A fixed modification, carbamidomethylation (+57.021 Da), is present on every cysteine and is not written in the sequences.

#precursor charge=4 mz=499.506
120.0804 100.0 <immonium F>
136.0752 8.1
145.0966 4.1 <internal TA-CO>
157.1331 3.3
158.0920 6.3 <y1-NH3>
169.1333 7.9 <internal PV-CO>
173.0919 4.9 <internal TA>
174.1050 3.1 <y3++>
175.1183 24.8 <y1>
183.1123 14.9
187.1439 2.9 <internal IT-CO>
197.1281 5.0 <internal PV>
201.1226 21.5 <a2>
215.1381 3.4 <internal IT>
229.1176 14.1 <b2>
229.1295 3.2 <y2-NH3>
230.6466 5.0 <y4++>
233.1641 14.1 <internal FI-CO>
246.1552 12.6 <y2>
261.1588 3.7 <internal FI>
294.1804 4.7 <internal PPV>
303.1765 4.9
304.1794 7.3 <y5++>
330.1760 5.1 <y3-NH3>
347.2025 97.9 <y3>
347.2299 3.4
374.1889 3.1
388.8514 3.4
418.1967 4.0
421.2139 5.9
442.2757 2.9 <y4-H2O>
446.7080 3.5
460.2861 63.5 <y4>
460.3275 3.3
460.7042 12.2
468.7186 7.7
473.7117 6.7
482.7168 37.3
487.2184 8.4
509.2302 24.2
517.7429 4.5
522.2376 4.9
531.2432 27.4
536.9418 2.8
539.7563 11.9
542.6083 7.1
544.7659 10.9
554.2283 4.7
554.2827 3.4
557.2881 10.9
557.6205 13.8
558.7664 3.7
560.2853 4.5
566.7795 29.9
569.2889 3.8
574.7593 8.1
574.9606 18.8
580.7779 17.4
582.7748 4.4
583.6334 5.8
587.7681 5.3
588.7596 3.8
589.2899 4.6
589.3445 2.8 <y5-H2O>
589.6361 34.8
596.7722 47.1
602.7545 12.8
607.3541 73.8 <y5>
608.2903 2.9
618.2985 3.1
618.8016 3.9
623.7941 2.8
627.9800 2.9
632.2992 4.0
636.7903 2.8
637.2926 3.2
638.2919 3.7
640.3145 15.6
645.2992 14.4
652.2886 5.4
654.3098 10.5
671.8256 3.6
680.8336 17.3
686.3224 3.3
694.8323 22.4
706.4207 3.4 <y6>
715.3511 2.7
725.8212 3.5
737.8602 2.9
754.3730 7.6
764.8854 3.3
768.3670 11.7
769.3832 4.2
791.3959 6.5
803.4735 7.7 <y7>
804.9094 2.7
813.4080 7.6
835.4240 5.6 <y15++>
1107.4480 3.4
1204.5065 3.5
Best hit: LDPPVITSTTEPVFITAR plus a calcium ion in place of two protons (+37.947 Da), site not determined
ID confidence: fairly confident, 90%
From protein: Uncharacterized protein (NVIE_028080, A0A060HKP0)
Neutral mass: 1993.995 Da

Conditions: The sample was obtained from Nitrososphaera viennensis EN76. Conditions of this sample: strain: EN76; material: membrane protein complex (ammonia monooxygenase band); treatment: DSSO cross-linking; medium: freshwater medium with ammonium chloride and pyruvate, continuous culture; extract: DDM membrane extract, BN-PAGE band 7. Protease for the digest: trypsin. Spectra were recorded on Q Exactive HF using HCD fragmentation.